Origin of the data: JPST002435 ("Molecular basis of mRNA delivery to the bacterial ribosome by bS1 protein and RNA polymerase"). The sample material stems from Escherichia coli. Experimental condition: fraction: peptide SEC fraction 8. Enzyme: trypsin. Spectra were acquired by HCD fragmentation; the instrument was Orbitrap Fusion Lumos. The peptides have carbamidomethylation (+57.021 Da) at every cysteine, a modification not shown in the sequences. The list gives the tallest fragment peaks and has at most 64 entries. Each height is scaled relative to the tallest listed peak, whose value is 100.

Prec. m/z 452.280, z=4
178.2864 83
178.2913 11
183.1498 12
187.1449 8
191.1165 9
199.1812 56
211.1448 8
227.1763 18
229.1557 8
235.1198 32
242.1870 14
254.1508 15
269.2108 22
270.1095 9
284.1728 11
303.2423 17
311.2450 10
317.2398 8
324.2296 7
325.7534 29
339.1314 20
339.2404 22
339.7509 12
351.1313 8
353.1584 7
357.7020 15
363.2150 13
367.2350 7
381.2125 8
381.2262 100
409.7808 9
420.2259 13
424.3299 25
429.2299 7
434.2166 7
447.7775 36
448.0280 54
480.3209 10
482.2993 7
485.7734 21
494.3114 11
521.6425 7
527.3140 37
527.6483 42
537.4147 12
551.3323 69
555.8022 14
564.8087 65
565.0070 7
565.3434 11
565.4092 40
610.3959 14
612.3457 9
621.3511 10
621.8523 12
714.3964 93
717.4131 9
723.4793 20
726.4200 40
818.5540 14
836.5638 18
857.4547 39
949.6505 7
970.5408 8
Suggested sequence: LIKPLLGTLE[Methyl]YGLPHK
Certainty: 90%
PTMs: methylation on E10; Calculated mass: 1805.0815 Da; Share of listed intensity explained: 75%; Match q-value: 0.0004; Species: Escherichia coli; Order not fixed by the main ion series: P4-L5, G7-T8, H15-K16
Peak identities: 183.1498 -> internal PL-28, 191.1165 -> y3^2, 199.1812 -> a2, 211.1448 -> internal PL, 227.1763 -> b2, 235.1198 -> internal PH, 242.1870 -> internal IK, 284.1728 -> y2, 324.2296 -> internal PLL, 339.2404 -> internal IKP, 339.7509 -> b6^2, 357.7020 -> y6^2, 363.2150 -> y3-18, 381.2262 -> y3, 409.7808 -> b8-18^2, 420.2259 -> y7-18^2, 429.2299 -> y7^2, 447.7775 -> parent-18^4, 448.0280 -> parent-18^4 isotope, 482.2993 -> internal PLLGT, 485.7734 -> y8^2, 494.3114 -> y4, 527.3140 -> y14^3, 527.6483 -> y14^3 isotope, 537.4147 -> a5, 551.3323 -> y5, 555.8022 -> y10-18^2, 564.8087 -> y10^2, 565.0070 -> y15^3, 565.3434 -> y15^3 isotope, 565.4092 -> b5, 612.3457 -> y11-18^2, 621.3511 -> y11^2, 621.8523 -> y11^2 isotope, 714.3964 -> y6, 717.4131 -> y13-18^2, 726.4200 -> y13^2, 818.5540 -> b8-18, 836.5638 -> b8, 857.4547 -> y7, 949.6505 -> b9, 970.5408 -> y8